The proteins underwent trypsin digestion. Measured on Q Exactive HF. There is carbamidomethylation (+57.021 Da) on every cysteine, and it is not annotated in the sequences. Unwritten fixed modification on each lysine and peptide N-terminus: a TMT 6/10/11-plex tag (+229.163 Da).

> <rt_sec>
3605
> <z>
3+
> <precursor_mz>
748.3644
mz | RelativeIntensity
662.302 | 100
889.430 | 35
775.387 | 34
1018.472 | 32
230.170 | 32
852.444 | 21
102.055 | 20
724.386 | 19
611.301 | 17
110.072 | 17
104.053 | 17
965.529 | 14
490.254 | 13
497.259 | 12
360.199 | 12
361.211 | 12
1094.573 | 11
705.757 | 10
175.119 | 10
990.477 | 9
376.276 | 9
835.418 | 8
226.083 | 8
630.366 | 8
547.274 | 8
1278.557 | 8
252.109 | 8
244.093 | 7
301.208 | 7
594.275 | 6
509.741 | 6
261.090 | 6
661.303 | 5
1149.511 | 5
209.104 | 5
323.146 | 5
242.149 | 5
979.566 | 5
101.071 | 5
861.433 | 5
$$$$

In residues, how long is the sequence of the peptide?
17 residues.

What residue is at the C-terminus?
Arginine (R)

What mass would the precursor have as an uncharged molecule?
2242.071 Da; that is (m/z − 1.00728) times 3.

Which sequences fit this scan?
MEGDLNEMEIQLNHANR
Reliability: 99%

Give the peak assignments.
101.07 immonium Q | 102.06 immonium E | 104.05 immonium M | 110.07 immonium H | 175.12 y1 | 209.10 internal HA | 226.08 internal NE-H2O | 230.17 whole tag | 242.15 internal IQ | 244.09 internal NE | 252.11 internal NH | 261.09 internal EM | 323.15 internal NHA | 360.20 y3 | 361.21 b1 | 490.25 b2 | 497.26 y4 | 547.27 b3 | 594.28 y5-NH3 | 611.30 y5 | 662.30 b4 | 724.39 y6 | 775.39 b5 | 835.42 y7-NH3 | 852.44 y7 | 861.43 a6 | 889.43 b6 | 965.53 y8 | 990.48 a7 | 1018.47 b7 | 1094.57 y9 | 1149.51 b8 | 1278.56 b9